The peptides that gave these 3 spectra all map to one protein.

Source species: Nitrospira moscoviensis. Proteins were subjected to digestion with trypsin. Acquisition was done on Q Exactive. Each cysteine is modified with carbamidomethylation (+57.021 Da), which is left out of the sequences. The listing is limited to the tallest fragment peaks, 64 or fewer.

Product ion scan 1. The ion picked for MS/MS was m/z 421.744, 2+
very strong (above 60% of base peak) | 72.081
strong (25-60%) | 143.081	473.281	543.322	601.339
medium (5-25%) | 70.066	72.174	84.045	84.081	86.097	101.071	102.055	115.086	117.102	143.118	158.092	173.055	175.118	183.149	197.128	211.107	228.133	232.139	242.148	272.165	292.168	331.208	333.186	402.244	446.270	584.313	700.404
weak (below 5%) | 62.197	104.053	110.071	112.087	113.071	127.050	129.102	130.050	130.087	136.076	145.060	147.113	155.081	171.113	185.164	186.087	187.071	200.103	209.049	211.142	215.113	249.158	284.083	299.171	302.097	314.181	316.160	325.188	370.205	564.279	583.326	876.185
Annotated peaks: 175.118 is y1, 232.139 is y2, 331.208 is y3, 402.244 is y4, 473.281 is y5, 601.339 is y6, 700.404 is y7, 143.081 is b2, 242.148 is b3, 370.205 is b4, 158.092 is y1-NH3, 215.113 is y2-NH3, 314.181 is y3-NH3, 584.313 is y6-NH3, 115.086 is a2, 143.118 is internal-AV-CO, 171.113 is internal-AV, 200.103 is internal-QA, 228.133 is internal-VQ, 299.171 is internal-AVQ, 72.081 is Imm-V, 84.045 is Imm-Q-NH3, 101.071 is Imm-Q, 112.087 is Imm-R-NH3
Putative peptide: AAVQAAVGR
Confidence: near certain

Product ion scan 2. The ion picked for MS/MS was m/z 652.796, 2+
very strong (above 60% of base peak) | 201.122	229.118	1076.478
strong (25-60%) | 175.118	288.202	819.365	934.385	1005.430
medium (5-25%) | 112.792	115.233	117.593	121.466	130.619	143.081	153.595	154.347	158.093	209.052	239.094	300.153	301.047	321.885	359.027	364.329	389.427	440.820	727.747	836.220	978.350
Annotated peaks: 175.118 is y1, 288.202 is y2, 819.365 is y6, 1005.430 is y8, 1076.478 is y9, 229.118 is b2, 300.153 is b3, 158.093 is y1-NH3, 201.122 is a2, 143.081 is internal-AA
Putative peptide: VEAADCQNEIR
Confidence: near certain

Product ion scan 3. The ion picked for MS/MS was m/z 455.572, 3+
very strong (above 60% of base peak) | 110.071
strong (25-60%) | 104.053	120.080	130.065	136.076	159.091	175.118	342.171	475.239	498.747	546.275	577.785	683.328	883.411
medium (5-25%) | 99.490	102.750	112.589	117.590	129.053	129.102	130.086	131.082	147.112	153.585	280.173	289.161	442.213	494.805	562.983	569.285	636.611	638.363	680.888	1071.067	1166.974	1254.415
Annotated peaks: 175.118 is y1, 289.161 is y3, 475.239 is y4, 546.275 is y5, 683.328 is y6, 342.171 is y6 2+, 883.411 is y8, 442.213 is y8 2+, 498.747 is y9 2+, 577.785 is y11 2+, 110.071 is Imm-H, 159.091 is Imm-W
Putative peptide: LPSALAEHAWGGR
Confidence: near certain

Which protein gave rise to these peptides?
Putative site-specific recombinase transmembrane protein (NITMOv2_1330, A0A0K2G9Y1).

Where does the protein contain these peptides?
AAVQAAVGR (107-115), VEAADCQNEIR (270-280), LPSALAEHAWGGR (554-566).

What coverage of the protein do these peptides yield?
33/714 residues (5%).